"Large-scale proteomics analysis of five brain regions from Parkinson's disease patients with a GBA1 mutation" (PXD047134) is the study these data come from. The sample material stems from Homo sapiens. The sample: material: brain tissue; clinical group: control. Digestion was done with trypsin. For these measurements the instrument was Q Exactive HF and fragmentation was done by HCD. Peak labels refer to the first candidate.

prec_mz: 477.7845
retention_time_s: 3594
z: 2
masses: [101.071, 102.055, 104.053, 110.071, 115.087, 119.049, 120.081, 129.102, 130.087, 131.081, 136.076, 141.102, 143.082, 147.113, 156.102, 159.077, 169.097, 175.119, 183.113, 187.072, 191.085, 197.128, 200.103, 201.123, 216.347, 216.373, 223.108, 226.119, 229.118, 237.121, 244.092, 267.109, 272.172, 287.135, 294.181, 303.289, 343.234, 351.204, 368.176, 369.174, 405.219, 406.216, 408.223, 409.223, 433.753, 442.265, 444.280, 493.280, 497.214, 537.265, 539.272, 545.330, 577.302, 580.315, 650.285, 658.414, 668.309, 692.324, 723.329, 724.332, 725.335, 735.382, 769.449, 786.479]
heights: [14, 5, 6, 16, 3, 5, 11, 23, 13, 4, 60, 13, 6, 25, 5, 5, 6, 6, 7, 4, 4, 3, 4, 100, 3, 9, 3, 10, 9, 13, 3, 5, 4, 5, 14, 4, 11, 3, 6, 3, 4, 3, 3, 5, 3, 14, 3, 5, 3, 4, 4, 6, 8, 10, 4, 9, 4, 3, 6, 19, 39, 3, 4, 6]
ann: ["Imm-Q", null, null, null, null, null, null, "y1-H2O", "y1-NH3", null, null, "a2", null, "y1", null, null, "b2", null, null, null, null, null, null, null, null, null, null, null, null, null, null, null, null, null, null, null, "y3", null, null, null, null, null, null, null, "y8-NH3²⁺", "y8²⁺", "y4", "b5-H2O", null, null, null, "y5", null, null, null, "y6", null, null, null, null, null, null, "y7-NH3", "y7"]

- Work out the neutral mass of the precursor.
  Evaluating 2 × (m/z − 1.00728) gives 953.554 Da.

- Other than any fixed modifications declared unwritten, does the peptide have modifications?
  No modification to report.

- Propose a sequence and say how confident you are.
  APQITTPVK, probability 99%

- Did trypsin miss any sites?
  Missed sites: 0.

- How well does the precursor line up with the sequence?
  Since the calculated m/z is 477.7846, the error works out to -0.1 ppm.

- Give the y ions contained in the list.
  y1, y3, y4, y5, y6, y7 and y8.